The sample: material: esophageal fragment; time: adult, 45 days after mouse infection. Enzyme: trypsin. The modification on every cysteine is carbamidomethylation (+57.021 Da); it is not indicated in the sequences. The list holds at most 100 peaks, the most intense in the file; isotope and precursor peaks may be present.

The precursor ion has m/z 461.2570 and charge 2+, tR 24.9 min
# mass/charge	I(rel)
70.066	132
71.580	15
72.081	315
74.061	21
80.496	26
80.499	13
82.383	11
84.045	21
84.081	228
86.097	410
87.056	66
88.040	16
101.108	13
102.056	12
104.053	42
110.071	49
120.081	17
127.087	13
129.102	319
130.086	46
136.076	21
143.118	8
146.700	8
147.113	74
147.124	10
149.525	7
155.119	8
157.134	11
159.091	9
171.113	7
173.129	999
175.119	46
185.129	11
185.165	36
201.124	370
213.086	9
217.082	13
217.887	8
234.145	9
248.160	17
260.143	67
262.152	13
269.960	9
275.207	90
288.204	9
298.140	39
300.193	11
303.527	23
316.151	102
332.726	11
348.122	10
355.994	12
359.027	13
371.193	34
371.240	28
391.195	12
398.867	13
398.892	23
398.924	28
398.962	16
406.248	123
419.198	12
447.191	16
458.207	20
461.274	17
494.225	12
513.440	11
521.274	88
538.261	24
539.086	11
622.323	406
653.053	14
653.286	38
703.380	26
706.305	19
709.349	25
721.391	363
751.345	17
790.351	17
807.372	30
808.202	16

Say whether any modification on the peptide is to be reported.
Nope.

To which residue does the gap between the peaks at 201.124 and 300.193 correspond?
Difference 99.069, in line with valine (V) (residue mass 99.068).

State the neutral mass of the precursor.
Applying (m/z − 1.00728) × 2 yields 920.499 Da.

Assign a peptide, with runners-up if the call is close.
1) SLVTDMKK (confidence 0.99)

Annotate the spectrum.
173.129 a2+ | 86.097 immonium L/I | 622.323 y5+ | 201.124 b2+ | 721.391 y6+ | 129.102 y1-H2O+ | 72.081 immonium V | 84.081 immonium K-NH3 | 406.248 y3+ | 316.151 internal VTD | 275.207 y2+ | 521.274 y4+ | 147.113 y1+ | 260.143 internal MK | 130.086 y1-NH3+ | 104.053 immonium M | 298.140 internal VTD-H2O | 703.380 y6-H2O+ | 74.061 immonium T | 447.191 internal VTDM | 88.040 immonium D | 217.082 internal TD | 101.108 immonium K | 300.193 b3+ | 348.122 internal TDM